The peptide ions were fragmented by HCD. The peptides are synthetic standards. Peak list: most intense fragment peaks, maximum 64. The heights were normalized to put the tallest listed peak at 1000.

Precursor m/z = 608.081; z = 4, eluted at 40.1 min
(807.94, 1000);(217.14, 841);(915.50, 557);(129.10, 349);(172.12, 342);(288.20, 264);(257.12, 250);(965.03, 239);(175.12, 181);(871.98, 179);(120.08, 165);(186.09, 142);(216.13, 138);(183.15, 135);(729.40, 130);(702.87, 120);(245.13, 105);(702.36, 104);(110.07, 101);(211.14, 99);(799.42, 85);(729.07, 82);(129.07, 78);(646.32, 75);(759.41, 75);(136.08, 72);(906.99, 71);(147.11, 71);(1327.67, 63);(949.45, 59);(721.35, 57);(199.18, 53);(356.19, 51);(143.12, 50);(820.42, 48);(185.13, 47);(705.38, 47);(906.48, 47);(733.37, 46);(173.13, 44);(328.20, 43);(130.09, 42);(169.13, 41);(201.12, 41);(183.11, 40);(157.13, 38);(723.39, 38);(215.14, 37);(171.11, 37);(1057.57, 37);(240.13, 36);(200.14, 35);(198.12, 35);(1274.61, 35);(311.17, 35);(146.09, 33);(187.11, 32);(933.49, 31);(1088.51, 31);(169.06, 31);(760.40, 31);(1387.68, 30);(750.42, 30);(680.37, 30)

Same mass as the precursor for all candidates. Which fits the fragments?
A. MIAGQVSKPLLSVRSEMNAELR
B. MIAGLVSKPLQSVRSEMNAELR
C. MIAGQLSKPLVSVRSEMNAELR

Final answer: A, MIAGQVSKPLLSVRSEMNAELR. b and y ions matched in the spectrum: 15 for A, 9 for B and 10 for C.

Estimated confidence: 99%
Marked peaks:
ion	m/z
y14++	807.94
a2+	217.14
y16++	915.50
y2+	288.20
int AGQ	257.12
y17++	965.03
y1+	175.12
y15++	871.98
int GQ	186.09
int SK	216.13
int PL-CO	183.15
y20+++ 13C	729.40
y12++	702.87
b2+	245.13
int PL	211.14
y14-NH3++	799.42
y20+++	729.07
int AG	129.07
y11++	646.32
y13++	759.41
y16-NH3++	906.99
y8+	949.45
int AGQV	356.19
int IA	185.13
y19+++	705.38
y16-H2O++	906.48
y6+	733.37
int LS	201.12
int LS-H2O	183.11
int IA-CO	157.13
y19++	1057.57
int SK-H2O	198.12
y11-NH3+	1274.61
int VS	187.11
y9-NH3+	1088.51